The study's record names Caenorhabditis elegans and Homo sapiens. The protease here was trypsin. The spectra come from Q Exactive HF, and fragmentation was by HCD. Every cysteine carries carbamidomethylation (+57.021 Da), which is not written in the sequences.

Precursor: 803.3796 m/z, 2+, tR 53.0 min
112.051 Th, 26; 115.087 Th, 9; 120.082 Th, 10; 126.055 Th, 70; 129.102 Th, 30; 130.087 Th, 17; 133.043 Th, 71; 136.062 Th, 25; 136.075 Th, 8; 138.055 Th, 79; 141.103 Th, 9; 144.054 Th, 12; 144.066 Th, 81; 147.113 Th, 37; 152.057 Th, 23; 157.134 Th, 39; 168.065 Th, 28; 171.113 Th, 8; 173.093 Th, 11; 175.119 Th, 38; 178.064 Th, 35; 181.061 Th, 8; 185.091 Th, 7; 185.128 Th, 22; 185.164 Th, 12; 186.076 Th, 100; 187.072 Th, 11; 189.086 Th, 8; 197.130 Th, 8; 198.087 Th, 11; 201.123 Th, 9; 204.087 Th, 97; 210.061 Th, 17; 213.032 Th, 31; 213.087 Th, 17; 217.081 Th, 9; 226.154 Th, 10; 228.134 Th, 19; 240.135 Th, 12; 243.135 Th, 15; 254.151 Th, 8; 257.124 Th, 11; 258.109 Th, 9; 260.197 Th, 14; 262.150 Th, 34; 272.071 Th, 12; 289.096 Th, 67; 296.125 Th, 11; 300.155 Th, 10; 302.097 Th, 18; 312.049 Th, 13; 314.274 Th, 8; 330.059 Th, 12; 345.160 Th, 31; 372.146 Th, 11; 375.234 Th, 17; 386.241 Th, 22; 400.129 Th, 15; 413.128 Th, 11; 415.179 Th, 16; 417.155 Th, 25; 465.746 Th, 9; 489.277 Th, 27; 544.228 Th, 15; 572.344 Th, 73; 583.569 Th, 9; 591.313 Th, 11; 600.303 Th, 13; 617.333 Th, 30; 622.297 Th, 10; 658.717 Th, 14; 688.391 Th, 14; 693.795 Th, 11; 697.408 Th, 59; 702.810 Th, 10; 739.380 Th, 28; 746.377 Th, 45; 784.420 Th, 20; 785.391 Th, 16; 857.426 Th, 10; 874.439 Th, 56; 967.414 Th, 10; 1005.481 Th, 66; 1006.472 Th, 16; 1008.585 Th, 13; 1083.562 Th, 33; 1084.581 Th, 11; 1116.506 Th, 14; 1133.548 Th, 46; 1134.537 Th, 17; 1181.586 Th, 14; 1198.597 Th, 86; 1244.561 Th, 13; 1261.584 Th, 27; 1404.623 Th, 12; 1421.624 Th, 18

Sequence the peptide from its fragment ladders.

For the precursor at m/z 803.3796 in charge state 2+, the neutral mass is 1604.745 Da.

The y series is read from the C-terminus and starts from water plus a proton (19.018):
y1 175.119: +156.101 = R
y2 262.150: +87.031 = S
y3 375.234: +113.084 = L/I
y4 489.277: +114.043 = N
y5 617.333: +128.056 = Q
y6 746.377: +129.044 = E
y7 874.439: +128.062 = Q
y8 1005.481: +131.042 = M
y9 1133.548: +128.067 = Q
y11 1421.624: +288.076 = a gap (could be C(+57.02) + Q, in either order)
How far from the last y ion to MH+? 184.13 = a gap (could be A + L/I, in either order)

Starting from a proton (1.007), the b series reads from the N-terminus:
b2 185.128: +184.121 = a gap (could be A + L/I, in either order)
b3 345.160: +160.032 = C(+57.02)

Joining the ladders at b 345.160 and y 1133.548: 128.05 = Q

So far the sequence reads {184.121}CQQMQEQNLSR, with masses in place of the unread parts. I and L are not distinguished.

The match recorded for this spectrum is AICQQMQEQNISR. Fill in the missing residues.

184.121: AI, 184.121 by calculation
The whole peptide comes to 1604.740 Da, against 1604.745 measured.

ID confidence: firm, 99%
Ions assigned: 133.043 immonium C(cam) | 157.134 a_2 | 175.119 y_1 | 185.128 b_2 | 262.150 y_2 | 345.160 b_3 | 375.234 y_3 | 417.155 int(CQQ) | 489.277 y_4 | 600.303 y_5-NH3 | 617.333 y_5 | 622.297 y_10-H2O++ | 702.810 y_11-NH3++ | 746.377 y_6 | 874.439 y_7 | 1005.481 y_8 | 1116.506 y_9-NH3 | 1133.548 y_9 | 1244.561 y_10-NH3 | 1261.584 y_10 | 1421.624 y_11